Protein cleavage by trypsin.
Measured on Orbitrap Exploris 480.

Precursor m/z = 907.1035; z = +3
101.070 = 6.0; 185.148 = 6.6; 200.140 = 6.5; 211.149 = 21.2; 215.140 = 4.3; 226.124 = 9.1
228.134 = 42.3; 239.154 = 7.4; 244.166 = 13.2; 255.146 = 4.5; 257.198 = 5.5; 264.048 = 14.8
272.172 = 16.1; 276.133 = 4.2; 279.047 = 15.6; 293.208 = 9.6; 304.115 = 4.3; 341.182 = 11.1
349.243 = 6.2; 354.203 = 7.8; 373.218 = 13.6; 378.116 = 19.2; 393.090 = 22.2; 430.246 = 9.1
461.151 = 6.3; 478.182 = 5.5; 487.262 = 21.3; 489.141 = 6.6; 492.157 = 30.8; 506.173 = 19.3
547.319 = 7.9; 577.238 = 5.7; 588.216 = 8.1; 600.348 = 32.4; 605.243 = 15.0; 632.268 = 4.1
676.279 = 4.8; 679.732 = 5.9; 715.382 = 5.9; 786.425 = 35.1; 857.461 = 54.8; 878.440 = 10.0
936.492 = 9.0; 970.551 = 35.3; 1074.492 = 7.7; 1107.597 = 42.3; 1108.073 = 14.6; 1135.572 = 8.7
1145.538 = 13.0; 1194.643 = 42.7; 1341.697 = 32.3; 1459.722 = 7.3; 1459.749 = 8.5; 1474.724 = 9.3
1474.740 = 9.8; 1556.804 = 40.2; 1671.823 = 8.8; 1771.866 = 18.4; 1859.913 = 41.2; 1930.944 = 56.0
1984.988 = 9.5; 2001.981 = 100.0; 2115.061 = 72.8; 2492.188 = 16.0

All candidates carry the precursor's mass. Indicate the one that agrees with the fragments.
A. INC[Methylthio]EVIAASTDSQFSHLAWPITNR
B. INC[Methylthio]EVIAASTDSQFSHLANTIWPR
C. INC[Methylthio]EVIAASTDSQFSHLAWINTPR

INC[Methylthio]EVIAASTDSQFSHLAWINTPR, candidate C.

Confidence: confident
What each peak is:
m/z 101.07: imm(Q)
m/z 200.14: a2
m/z 228.13: b2
m/z 255.15: y2-NH3
m/z 264.05: NC[Methylthio] internal
m/z 272.17: y2
m/z 276.13: QF internal
m/z 279.05: C[Methylthio]E internal
m/z 304.12: STD internal
m/z 373.22: y3
m/z 378.12: C[Methylthio]EV internal
m/z 393.09: NC[Methylthio]E internal
m/z 478.18: a4
m/z 487.26: y4
m/z 489.14: b4-NH3
m/z 492.16: NC[Methylthio]EV internal
m/z 506.17: b4
m/z 588.22: b5-NH3
m/z 600.35: y5
m/z 605.24: b5
m/z 786.43: y6
m/z 857.46: y7
m/z 970.55: y8
m/z 1107.60: y9
m/z 1194.64: y10
m/z 1341.70: y11
m/z 1556.80: y13
m/z 1671.82: y14
m/z 1859.91: y16
m/z 1930.94: y17
m/z 2001.98: y18
m/z 2115.06: y19
m/z 2492.19: y22